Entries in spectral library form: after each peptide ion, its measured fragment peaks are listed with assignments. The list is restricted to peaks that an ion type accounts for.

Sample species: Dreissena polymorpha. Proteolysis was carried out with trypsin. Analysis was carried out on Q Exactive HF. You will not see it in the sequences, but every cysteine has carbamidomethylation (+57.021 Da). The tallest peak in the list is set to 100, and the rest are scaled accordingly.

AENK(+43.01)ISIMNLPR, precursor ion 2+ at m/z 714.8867
<peak mz="102.055" i="3"/> imm E
<peak mz="173.092" i="11"/> a2
<peak mz="175.119" i="9"/> y1
<peak mz="201.087" i="15"/> b2
<peak mz="201.123" i="4"/> int. IS
<peak mz="255.145" i="9"/> y2-NH3
<peak mz="272.172" i="24"/> y2
<peak mz="286.151" i="11"/> int. NK(+43.01)
<peak mz="315.130" i="10"/> b3
<peak mz="385.255" i="6"/> y3
<peak mz="446.206" i="1"/> int. SIMN
<peak mz="469.203" i="13"/> b4-NH3
<peak mz="486.231" i="10"/> b4
<peak mz="499.300" i="11"/> y4
<peak mz="630.339" i="26"/> y5
<peak mz="743.424" i="16"/> y6
<peak mz="830.455" i="100"/> y7
<peak mz="943.540" i="53"/> y8
<peak mz="1097.617" i="3"/> y9-NH3
<peak mz="1114.633" i="3"/> y9
<peak mz="1211.659" i="3"/> y10-NH3
<peak mz="1212.657" i="3"/> y10-NH3 isotope
Estimated confidence: highly likely

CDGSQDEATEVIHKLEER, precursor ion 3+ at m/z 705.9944
<peak mz="175.119" i="100"/> y1
<peak mz="276.064" i="32"/> b2
<peak mz="304.160" i="25"/> y2
<peak mz="329.181" i="80"/> y5-NH3++
<peak mz="333.083" i="23"/> b3
<peak mz="406.222" i="26"/> y6++
<peak mz="546.289" i="35"/> y4
<peak mz="674.377" i="43"/> y5
<peak mz="811.444" i="72"/> y6
<peak mz="924.522" i="40"/> y7
<peak mz="1023.593" i="25"/> y8
<peak mz="1152.626" i="24"/> y9
Estimated confidence: almost certain